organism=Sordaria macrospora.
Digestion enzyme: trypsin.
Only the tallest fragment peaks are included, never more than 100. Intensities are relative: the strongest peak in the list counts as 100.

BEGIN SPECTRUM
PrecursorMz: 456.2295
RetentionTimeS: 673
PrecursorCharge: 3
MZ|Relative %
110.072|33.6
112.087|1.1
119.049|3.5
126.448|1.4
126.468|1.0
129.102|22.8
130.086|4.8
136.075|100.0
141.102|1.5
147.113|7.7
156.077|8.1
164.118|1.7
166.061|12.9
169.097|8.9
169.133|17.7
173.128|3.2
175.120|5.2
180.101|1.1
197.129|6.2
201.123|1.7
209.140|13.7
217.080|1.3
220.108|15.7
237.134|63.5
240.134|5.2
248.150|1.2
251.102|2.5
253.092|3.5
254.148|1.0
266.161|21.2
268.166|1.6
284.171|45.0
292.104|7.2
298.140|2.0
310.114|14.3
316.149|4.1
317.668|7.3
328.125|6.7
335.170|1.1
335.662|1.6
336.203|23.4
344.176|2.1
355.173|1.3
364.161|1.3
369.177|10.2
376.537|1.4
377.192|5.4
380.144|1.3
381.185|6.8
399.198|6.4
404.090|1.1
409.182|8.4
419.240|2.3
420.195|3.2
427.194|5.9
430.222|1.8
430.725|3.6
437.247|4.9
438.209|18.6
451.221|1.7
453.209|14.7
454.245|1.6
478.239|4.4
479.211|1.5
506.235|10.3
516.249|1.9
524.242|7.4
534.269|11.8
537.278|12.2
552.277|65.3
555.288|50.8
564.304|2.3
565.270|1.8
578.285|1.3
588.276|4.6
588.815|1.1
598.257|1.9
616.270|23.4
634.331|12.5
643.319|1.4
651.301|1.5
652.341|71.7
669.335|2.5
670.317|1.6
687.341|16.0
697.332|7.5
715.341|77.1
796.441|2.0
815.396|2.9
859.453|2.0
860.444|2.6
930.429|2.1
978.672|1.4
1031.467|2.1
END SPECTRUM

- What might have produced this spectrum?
  VHVTDYPVGDHK
Match confidence: 99%

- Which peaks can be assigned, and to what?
  136.075 (Y immonium); 715.341 (b6); 652.341 (y6); 552.277 (b5); 237.134 (b2); 555.288 (y5); 284.171 (y2); 110.072 (H immonium); 336.203 (b3); 129.102 (y1-18); 266.161 (y2-18); 438.209 (y4-18); 169.133 (internal PV-28); 687.341 (a6); 453.209 (internal HVTD); 310.114 (internal GDH); 209.140 (a2); 634.331 (y6-18); 537.278 (y5-18); 534.269 (b5-18); 506.235 (internal PVGDH); 369.177 (internal PVGD); 409.182 (internal VGDH); 147.113 (y1); 697.332 (b6-18); 317.668 (y6-18^2+); 381.185 (y3-18); 399.198 (y3); 197.129 (internal PV); 437.247 (b4); 130.086 (y1-17); 316.149 (internal VTD); 253.092 (internal DH); 173.128 (internal VT-28); 815.396 (y7); 419.240 (b4-18); 930.429 (y8); 298.140 (internal VTD-18); 201.123 (internal VT); 479.211 (internal VTDY); 217.080 (internal TD); 380.144 (internal TDY); 254.148 (internal PVG)

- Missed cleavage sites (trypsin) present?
  Zero missed sites.

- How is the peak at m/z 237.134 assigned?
  The ion b2 gives the peak at m/z 237.134; it corresponds to the first 2 residues (VH), charge 1+.